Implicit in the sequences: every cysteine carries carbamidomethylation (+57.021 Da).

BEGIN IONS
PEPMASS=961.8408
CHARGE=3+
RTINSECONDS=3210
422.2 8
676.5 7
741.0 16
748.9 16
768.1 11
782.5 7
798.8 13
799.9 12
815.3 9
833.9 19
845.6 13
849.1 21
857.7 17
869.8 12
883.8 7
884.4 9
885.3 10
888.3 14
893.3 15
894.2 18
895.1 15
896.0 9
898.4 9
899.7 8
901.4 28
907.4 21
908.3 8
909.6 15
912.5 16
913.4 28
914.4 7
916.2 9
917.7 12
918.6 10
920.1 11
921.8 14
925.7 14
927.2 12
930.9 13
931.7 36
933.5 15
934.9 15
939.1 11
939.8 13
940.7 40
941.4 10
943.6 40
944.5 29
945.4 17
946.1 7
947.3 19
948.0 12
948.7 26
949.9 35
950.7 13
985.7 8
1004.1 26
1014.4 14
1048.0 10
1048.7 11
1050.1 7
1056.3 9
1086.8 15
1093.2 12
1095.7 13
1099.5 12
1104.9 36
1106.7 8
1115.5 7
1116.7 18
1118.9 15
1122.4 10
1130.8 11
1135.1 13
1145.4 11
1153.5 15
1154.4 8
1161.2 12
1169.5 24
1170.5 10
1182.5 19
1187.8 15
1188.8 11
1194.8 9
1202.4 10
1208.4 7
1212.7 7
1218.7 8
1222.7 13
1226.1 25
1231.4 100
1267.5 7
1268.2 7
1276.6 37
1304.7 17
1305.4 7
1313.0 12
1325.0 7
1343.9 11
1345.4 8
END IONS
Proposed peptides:
1) M[+15.9949]GKTEIIAETGAGQHGVASALACALLGLK, very high
Explained intensity: 19%
Bonds covered: 12 of 28
Observed mass: 2882.501 Da
Order taken from the database: M1-K3, T4-E5, A8-E9, T10-A12, G13-Q14, G16-V17, S19-L21, A22-G27, L28-K29
Peaks accounted for:
676.5 b6
741.0 y15^2
845.6 y8
849.1 b17^2
884.4 b18^2
940.7 y9-H2O
948.0 y20^2
1048.0 y22^2
1104.9 y23^2
1116.7 y11
1161.2 y24^2
1187.8 y12
1188.8 y12 iso1
1218.7 b12
1276.6 y26^2
1313.0 b27^2
1343.9 y14

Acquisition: Proteins were proteolysed with trypsin. Acquisition details: instrument LTQ Orbitrap Elite, fragmentation CID. MS2 resolution: low (0.5 m/z tolerance).